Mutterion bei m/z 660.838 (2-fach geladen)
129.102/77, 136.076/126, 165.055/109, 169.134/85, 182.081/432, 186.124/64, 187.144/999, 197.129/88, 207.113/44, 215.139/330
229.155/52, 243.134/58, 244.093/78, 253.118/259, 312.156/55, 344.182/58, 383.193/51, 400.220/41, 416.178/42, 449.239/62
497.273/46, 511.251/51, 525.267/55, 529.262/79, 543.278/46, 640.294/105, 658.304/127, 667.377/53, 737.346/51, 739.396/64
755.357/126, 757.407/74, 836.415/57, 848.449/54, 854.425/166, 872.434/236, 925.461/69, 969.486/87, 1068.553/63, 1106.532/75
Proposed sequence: TLEEGKVDPVAY (confidence 99%)
Elemental formula: C59H93N13O21
Monoisotopic mass: 1319.6609 Da
Cleavages seen: 8 of 11
Organism: Caenorhabditis elegans
Neutral mass: 1319.661 Da
Stretches of unproven order: T1-L2, G5-V7
Fragment ions:
129.102/77 none, 136.076/126 Y immonium, 165.055/109 none, 169.134/85 none, 182.081/432 y1, 186.124/64 int. GK, 187.144/999 a2, 197.129/88 b2-H2O, 207.113/44 none, 215.139/330 b2
229.155/52 none, 243.134/58 int. LE, 244.093/78 none, 253.118/259 y2, 312.156/55 int. VDP, 344.182/58 b3, 383.193/51 int. DPVA, 400.220/41 int. GKVD, 416.178/42 none, 449.239/62 y4
497.273/46 none, 511.251/51 none, 525.267/55 none, 529.262/79 none, 543.278/46 none, 640.294/105 none, 658.304/127 none, 667.377/53 none, 737.346/51 none, 739.396/64 b7-H2O
755.357/126 none, 757.407/74 b7, 836.415/57 none, 848.449/54 y8, 854.425/166 b8-H2O, 872.434/236 b8, 925.461/69 none, 969.486/87 b9, 1068.553/63 b10, 1106.532/75 y10

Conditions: This sample is of Caenorhabditis elegans origin. Conditions of this sample: strain: syp-4::ha(ie29); gfp::cosa-1(meIs8); genotype: HA-tagged SYP-4, GFP-tagged COSA-1; material: meiotic nuclei from germline; time: young adult (48 hours after L1); medium: peptone-enriched nematode growth medium with E. coli OP50; treatment: bait: anti-HA antibody (SYP-4::HA); extract: anti-HA immunoprecipitation, in-gel digestion. Digested with chymotrypsin.